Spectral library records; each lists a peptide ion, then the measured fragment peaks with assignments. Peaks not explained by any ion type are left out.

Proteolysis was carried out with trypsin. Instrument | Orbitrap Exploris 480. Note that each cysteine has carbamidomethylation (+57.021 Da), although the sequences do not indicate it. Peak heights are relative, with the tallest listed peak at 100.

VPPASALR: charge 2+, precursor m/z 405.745
141.102 / 3 int. PA-CO, 158.093 / 1 y1-NH3, 169.098 / 3 int. PA, 169.133 / 29 a2, 175.119 / 8 y1,
195.114 / 1 int. PP, 197.128 / 13 b2, 256.130 / 1 int. PAS, 271.176 / 1 y2-NH3, 298.679 / 1 y6-H2O 2+,
307.684 / 24 y6 2+, 327.166 / 3 int. PASA, 356.211 / 53 y7 2+, 359.243 / 1 y3, 440.248 / 2 int. PASAL,
446.272 / 7 y4, 517.310 / 10 y5, 596.348 / 2 y6-H2O, 597.333 / 4 y6-NH3, 614.362 / 100 y6,
711.413 / 5 y7
Probability correct: 0.95

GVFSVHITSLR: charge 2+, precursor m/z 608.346
110.071 / 20 immonium H, 112.087 / 1 immonium R-NH3, 120.081 / 79 immonium F, 129.102 / 54 a2, 157.097 / 21 b2,
158.090 / 2 y1-NH3, 175.119 / 16 y1, 207.113 / 5 int. FS-CO, 209.139 / 1 int. VH-CO, 217.097 / 4 int. FS-H2O,
219.149 / 1 int. VF-CO, 223.155 / 7 int. HI-CO, 235.107 / 11 int. FS, 237.134 / 4 int. VH, 247.143 / 1 int. VF,
251.150 / 7 int. HI, 271.176 / 2 y2-NH3, 288.204 / 2 y2, 304.166 / 13 b3, 324.166 / 6 int. SVH,
350.218 / 1 int. VHI, 354.711 / 1 y6-H2O 2+, 358.209 / 3 y3-NH3, 363.203 / 2 a4, 363.716 / 45 y6 2+,
373.187 / 20 b4-H2O, 375.235 / 8 y3, 391.197 / 10 b4, 413.251 / 9 y7 2+, 437.250 / 2 int. SVHI,
456.766 / 14 y8 2+, 459.256 / 1 y4-NH3, 471.232 / 4 int. FSVH, 472.254 / 4 b5-H2O, 476.282 / 39 y4,
530.301 / 31 y9 2+, 571.356 / 1 y5-H2O, 572.341 / 1 y5-NH3, 579.832 / 3 y10 2+, 589.367 / 50 y5,
599.336 / 7 precursor-H2O 2+, 627.325 / 7 b6, 709.402 / 5 y6-NH3, 726.425 / 100 y6, 740.407 / 3 b7,
808.473 / 1 y7-NH3, 825.493 / 29 y7, 841.459 / 1 b8, 894.516 / 3 y8-H2O, 895.506 / 2 y8-NH3,
912.524 / 52 y8, 1042.575 / 3 y9-NH3, 1059.594 / 34 y9
Probability correct: 0.99